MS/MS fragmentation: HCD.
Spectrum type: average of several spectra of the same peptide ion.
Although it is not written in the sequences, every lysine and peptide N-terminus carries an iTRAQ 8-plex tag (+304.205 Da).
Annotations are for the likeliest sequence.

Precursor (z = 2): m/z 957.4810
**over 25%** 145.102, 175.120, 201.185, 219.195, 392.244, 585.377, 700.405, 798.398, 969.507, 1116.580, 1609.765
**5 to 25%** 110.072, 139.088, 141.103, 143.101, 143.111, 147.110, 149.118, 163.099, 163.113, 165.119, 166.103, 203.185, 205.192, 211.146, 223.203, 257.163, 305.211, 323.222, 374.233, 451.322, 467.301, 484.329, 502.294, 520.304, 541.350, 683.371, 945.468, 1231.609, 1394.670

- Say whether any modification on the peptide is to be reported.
  No.

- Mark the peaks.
  175.120 -> y1, 484.329 -> y4, 585.377 -> y5, 700.405 -> y6, 969.507 -> y9, 1116.580 -> y10, 1231.609 -> y11, 1394.670 -> y12, 392.244 -> b1, 520.304 -> b2, 683.371 -> b3, 798.398 -> b4, 945.468 -> b5, 257.163 -> y2-NH3, 467.301 -> y4-NH3, 502.294 -> b2-H2O, 211.146 -> internal PI, 305.211 -> tag ion

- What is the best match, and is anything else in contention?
  SQYDFPGDDTPIVR [0.99]

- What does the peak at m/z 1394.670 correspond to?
  The ion at m/z 1394.670 is y12, corresponding to the last 12 residues (YDFPGDDTPIVR), charge 1+.

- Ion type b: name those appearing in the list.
  b1, b2, b3, b4 and b5.